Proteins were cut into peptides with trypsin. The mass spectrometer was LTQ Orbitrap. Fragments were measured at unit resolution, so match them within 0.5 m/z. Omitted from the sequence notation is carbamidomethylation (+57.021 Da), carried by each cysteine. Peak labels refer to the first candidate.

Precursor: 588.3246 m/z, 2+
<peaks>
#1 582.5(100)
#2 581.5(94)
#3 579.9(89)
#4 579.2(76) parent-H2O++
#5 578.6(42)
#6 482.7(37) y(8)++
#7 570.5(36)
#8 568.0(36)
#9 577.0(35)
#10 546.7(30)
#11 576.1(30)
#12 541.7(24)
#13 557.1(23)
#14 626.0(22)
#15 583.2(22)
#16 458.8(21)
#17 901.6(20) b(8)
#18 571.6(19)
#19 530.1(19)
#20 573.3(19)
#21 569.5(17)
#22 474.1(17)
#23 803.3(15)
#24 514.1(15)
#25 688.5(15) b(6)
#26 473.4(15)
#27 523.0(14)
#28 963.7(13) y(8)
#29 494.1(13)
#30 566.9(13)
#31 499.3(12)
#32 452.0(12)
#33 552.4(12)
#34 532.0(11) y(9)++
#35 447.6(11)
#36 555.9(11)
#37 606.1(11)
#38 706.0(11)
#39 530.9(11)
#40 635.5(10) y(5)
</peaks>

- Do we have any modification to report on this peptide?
  No.

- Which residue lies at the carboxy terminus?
  That is lysine (K).

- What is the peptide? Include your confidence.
  #1 LVQEAFNVQK (0.95)

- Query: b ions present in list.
  b6 and b8.

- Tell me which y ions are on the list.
  y5, y8 and y9.